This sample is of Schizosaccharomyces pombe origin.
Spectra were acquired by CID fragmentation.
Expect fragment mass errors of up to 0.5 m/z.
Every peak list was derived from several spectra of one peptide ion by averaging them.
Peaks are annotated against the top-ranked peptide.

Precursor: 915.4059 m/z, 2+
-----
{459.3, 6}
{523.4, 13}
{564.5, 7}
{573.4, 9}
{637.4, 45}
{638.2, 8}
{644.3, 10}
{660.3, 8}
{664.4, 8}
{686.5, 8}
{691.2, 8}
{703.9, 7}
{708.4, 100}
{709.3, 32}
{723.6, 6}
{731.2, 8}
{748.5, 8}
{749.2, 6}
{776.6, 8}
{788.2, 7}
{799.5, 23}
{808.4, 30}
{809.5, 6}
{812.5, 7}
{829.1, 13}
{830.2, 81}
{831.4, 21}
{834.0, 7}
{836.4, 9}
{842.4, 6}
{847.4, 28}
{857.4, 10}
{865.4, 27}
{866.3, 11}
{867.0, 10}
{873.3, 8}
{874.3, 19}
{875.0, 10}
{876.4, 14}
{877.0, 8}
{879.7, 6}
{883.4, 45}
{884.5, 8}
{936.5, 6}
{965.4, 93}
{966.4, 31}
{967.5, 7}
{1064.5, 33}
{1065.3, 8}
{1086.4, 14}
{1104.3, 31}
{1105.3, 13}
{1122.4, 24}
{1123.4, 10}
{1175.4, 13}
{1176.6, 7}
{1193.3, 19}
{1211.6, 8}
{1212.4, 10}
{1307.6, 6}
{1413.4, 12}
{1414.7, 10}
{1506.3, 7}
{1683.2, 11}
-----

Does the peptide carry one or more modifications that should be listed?
Yes, list oxidation on M7 and oxidation on M14.

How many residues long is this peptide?
17 amino acid residues.

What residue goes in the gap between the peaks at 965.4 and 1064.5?
They sit 99.1 apart, and that matches valine (V) (residue mass 99.1).

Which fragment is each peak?
523.4 = y5 | 637.4 = y6 | 708.4 = y7 | 965.4 = y9 | 1064.5 = y10 | 1211.6 = y11 | 1413.4 = y13 | 808.4 = y15^2+ | 865.4 = b8 | 936.5 = b9 | 1122.4 = b10 | 1193.3 = b11 | 1307.6 = b12 | 691.2 = y7-17 | 876.4 = y8-18 | 799.5 = y15-18^2+ | 749.2 = b7-17 | 847.4 = b8-18 | 1104.3 = b10-18 | 1175.4 = b11-18 | 709.3 = y7 isotope | 866.3 = b8 isotope | 966.4 = y9 isotope | 1065.3 = y10 isotope | 1105.3 = b10-18 isotope | 1123.4 = b10 isotope | 1176.6 = b11-18 isotope

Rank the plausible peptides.
1) TLSDSDM(+15.99)VAWANSM(+15.99)AAK, secure